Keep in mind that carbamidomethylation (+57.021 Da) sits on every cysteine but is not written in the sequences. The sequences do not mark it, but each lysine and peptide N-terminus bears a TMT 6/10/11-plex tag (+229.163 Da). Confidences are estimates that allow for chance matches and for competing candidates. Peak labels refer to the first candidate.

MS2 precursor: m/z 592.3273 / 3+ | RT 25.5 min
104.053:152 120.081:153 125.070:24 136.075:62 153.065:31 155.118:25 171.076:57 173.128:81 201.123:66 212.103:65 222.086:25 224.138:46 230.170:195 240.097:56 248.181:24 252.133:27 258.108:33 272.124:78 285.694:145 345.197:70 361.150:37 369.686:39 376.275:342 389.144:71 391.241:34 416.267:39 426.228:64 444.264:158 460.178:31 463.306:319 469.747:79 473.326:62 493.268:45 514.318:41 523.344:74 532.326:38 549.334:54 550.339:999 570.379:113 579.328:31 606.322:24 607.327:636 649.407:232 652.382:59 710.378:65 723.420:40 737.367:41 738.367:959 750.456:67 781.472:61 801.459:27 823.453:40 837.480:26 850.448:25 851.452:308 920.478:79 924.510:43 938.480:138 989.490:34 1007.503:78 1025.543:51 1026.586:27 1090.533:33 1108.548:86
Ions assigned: 376.275 is y1 +K | 463.306 is y2 +S | 550.339 is y3 +S | 649.407 is y4 +V | 750.456 is y5 +T | 837.480 is y6 +S | 924.510 is y7 +S | 345.197 is b1 +D | 444.264 is b2 +V | 607.327 is b3 +Y | 738.367 is b4 +M | 851.452 is b5 +L | 938.480 is b6 +S | 532.326 is y3-H2O | 920.478 is b6-H2O | 1007.503 is b7-H2O | 1108.548 is b8-H2O | 416.267 is a2 | 579.328 is a3 | 823.453 is a5 | 173.128 is int LS-CO | 201.123 is int LS | 104.053 is imm. M | 136.075 is imm. Y | 230.170 is cleaved tag
Proposed peptides:
#1 DVYMLSSTVSSK [99%]
PTMs: only the fixed ones | Chemical formula: C72[13C]8H133N15[15N]2O25S | Theoretical neutral mass: 1773.9588 Da | Precursor mass error: +0.7 ppm | Share of listed intensity explained: 72% | Cleavages seen: 11 of 11 | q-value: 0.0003 | Measured neutral mass: 1773.960 Da

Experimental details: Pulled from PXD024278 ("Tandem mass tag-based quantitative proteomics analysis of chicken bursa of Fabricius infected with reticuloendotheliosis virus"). The sample derives from Gallus gallus. Recorded for this sample: strain: specific-pathogen-free chicken; material: bursa of Fabricius; fraction: 8. Cleaved with trypsin. MS/MS on Q Exactive Plus, fragmentation by HCD.